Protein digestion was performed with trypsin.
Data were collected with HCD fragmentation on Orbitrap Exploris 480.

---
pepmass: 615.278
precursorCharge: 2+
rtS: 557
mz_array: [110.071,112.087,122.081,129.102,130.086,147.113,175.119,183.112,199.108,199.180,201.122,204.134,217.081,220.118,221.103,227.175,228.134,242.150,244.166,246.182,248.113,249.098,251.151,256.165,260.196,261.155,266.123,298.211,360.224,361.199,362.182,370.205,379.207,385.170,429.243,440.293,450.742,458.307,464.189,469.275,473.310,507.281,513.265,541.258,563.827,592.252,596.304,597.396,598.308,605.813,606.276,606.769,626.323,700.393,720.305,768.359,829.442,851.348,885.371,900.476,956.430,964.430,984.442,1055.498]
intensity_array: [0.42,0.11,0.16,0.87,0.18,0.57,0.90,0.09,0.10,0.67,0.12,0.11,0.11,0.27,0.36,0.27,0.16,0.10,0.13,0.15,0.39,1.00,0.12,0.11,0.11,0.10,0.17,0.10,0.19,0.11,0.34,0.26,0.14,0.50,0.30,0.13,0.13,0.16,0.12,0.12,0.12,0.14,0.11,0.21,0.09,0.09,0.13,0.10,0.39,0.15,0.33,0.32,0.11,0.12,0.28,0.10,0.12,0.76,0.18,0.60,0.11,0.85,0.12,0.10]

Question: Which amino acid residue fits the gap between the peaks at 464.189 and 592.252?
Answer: The observed gap, 128.063, agrees with the residue mass of glutamine (Q), 128.059.

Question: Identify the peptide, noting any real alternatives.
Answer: QHLMQQC[+57.0215]ER, 99%

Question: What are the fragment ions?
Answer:
110.071  imm(H)
112.087  imm(R-NH3)
175.119  y1
248.113  b2-H2O
249.098  b2-NH3
266.123  b2
361.199  b3-H2O
362.182  b3-NH3
379.207  b3
464.189  y3
592.252  y4
606.276  precursor-H2O++
606.769  precursor-NH3++
720.305  y5
851.348  y6
964.430  y7

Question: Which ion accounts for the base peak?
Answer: The signal at m/z 249.098 is annotated b2-NH3: the first 2 residues (QH), charge 1+ after loss of ammonia.

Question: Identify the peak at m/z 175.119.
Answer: m/z 175.119 is assigned as y1, that is, the last residue (R), charge 1+.